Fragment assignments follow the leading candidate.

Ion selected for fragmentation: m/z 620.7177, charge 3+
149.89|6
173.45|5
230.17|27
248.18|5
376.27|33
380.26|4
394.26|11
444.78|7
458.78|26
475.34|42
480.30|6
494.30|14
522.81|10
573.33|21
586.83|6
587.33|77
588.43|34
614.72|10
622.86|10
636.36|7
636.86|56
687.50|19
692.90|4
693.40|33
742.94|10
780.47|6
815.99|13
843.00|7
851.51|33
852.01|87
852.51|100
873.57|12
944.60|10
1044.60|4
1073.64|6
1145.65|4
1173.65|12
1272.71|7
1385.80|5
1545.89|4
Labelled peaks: 376.27 -> y1, 475.34 -> y2, 588.43 -> y3, 687.50 -> y4, 873.57 -> y6, 944.60 -> y7, 1073.64 -> y8, 780.47 -> y10++, 394.26 -> b3++, 458.78 -> b4++, 494.30 -> b5++, 1044.60 -> b6, 522.81 -> b6++, 1173.65 -> b7, 587.33 -> b7++, 1272.71 -> b8, 636.86 -> b8++, 1385.80 -> b9, 693.40 -> b9++, 742.94 -> b10++, 1145.65 -> a7, 614.72 -> parent-H2O+++, 230.17 -> cleaved tag
Leading candidate: (tmt)-AK(tmt)EEAGEVIVK(tmt)
Estimated confidence: very strong
Other candidates: none in contention
Modifications: a TMT 6/10/11-plex tag on the N-terminus, a TMT 6/10/11-plex tag on K2 and a TMT 6/10/11-plex tag on K11
Calculated monoisotopic mass: 1859.1336 Da
Matched intensity: 59%
Cleavages seen: 9 of 10
Observed mass: 1859.131 Da

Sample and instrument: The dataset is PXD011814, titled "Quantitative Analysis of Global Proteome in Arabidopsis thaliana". Sample source (organism): Arabidopsis thaliana. Sample details: material: seedling. Cleaved with trypsin. Recorded with HCD fragmentation (instrument: Q Exactive).